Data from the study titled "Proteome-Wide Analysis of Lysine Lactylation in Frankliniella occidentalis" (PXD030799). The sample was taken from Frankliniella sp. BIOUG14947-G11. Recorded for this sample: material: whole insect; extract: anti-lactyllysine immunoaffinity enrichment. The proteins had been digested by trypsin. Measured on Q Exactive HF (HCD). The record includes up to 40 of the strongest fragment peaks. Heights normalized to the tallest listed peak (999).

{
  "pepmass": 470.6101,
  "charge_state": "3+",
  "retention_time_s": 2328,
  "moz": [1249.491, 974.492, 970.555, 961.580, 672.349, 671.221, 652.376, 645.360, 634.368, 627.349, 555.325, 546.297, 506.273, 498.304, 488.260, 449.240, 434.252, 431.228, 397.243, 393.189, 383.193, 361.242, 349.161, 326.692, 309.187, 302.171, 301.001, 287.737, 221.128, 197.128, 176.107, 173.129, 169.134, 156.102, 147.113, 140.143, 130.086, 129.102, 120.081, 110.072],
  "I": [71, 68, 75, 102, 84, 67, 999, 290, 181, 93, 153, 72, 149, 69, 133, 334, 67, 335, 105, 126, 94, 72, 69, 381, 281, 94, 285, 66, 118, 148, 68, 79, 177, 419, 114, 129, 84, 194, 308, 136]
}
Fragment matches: 110.072 H immonium, 120.081 F immonium, 129.102 y1-H2O, 130.086 y1-NH3, 147.113 y1, 169.134 PV-CO internal, 197.128 PV internal, 221.128 a2, 302.171 TK[+72.0211] internal, 326.692 y6^2+, 361.242 y3, 393.189 PGHT internal, 397.243 K[+72.0211]PV internal, 431.228 b3-H2O, 449.240 b3, 498.304 y4, 506.273 PGHTL internal, 546.297 b4, 555.325 y5, 627.349 b5-H2O, 634.368 y6-H2O, 645.360 b5, 652.376 y6, 961.580 y9
Proposed peptide: FTK[+72.0211]PVLPGHTLK, 80%; or anything else, 20%